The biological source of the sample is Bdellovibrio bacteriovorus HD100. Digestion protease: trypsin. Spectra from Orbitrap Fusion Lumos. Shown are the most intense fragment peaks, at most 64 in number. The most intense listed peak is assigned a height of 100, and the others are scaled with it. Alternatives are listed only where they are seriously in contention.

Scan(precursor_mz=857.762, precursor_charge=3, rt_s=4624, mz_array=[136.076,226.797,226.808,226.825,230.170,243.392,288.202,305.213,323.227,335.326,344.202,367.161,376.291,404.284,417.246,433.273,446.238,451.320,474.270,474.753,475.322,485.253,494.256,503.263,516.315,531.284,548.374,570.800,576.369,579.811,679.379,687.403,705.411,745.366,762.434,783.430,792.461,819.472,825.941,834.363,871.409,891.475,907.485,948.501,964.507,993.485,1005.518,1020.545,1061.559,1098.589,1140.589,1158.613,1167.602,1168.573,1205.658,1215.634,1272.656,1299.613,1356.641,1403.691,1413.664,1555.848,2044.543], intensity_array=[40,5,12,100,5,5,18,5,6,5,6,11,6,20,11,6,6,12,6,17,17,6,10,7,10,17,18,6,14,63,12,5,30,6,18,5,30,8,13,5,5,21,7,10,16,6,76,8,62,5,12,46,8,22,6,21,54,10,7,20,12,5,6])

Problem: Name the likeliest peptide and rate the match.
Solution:
* [+304.2071]-VATEGEGGYMGGPPGDLYVEIR (confident, 99%)

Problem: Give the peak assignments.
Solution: 1005.52 = b8, 579.81 = y10^2, 1061.56 = y9, 1272.66 = y12, 1158.61 = y10, 136.08 = immonium Y, 705.41 = b4, 792.46 = y6, 1168.57 = b9, 1215.63 = y11, 891.48 = b6, 404.28 = b1, 1403.69 = y13, 762.43 = b5, 288.20 = y2, 548.37 = a3, 531.28 = y9^2, 475.32 = b2, 964.51 = y8, 576.37 = b3, 679.38 = y5, 1140.59 = y10-H2O, 1413.66 = b12, 367.16 = int. PPGD, 417.25 = y3, 516.32 = y4, 1299.61 = b10, 948.50 = b7, 907.49 = y7, 1356.64 = b11, 376.29 = a1, 570.80 = y10-H2O^2, 305.21 = intact tag, 687.40 = b4-H2O